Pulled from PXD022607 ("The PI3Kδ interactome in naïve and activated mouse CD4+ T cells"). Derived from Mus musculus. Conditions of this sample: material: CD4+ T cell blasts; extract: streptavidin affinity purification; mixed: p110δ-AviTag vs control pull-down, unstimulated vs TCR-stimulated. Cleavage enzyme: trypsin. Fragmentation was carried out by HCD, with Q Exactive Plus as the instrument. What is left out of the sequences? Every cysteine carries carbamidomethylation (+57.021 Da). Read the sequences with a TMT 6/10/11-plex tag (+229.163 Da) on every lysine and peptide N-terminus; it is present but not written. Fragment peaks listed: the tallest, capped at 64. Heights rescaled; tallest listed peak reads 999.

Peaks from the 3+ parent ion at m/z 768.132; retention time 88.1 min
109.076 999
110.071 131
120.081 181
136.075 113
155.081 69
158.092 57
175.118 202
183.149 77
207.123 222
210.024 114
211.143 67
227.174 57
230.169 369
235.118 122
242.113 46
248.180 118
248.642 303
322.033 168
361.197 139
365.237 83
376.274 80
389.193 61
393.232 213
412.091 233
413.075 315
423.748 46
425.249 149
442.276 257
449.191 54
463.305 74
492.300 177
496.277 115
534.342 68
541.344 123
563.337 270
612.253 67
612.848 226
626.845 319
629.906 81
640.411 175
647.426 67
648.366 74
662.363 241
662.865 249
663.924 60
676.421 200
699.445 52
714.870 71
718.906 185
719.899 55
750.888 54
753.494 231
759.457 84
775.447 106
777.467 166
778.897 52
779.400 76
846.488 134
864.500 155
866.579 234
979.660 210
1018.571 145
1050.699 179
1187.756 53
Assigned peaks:
m/z 175.118: y1 +R
m/z 442.276: y4 +PLG
m/z 541.344: y5 +V
m/z 640.411: y6 +V
m/z 753.494: y7 +L
m/z 866.579: y8 +L
m/z 979.660: y9 +L
m/z 1050.699: y10 +A
m/z 1187.756: y11 +H
m/z 393.232: b1 +Y
m/z 492.300: b2 +V
m/z 563.337: b3 +A
m/z 676.421: b4 +L
m/z 777.467: b5 +T
m/z 864.500: b6 +S
m/z 1018.571: b8 +PG
m/z 626.845: b10^2 +PH
m/z 662.363: b11^2 +A
m/z 718.906: b12^2 +L
m/z 775.447: b13^2 +L
m/z 158.092: y1-17
m/z 425.249: y4-17
m/z 759.457: b5-18
m/z 846.488: b6-18
m/z 365.237: a1
m/z 155.081: PG internal
m/z 183.149: PL-28 internal
m/z 207.123: PH-28 internal
m/z 211.143: PL internal
m/z 227.174: LL internal
m/z 235.118: PH internal
m/z 242.113: SPG internal
m/z 389.193: PGPH internal
m/z 110.071: immonium H
m/z 136.075: immonium Y
m/z 230.169: cleaved tag
m/z 662.865: b11^2 M+1
Peptide call: YVALTSPGPHALLLVVPLGR
Estimated confidence: 0.99
Lower-ranked matches: none found
PTMs: only the fixed ones | Elemental formula: C106[13C]4H181N26[15N]O26 | Monoisotopic mass: 2301.3776 Da | Share of listed intensity explained: 60% | Bonds covered: 16 of 19 | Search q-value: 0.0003 | Protein: GTPase IMAP family member 4 (Gimap4, Q99JY3) | Protein's organism: Mus musculus | Precursor neutral mass: 2301.374 Da | Residues the ladder does not order: P7-G8, P17-G19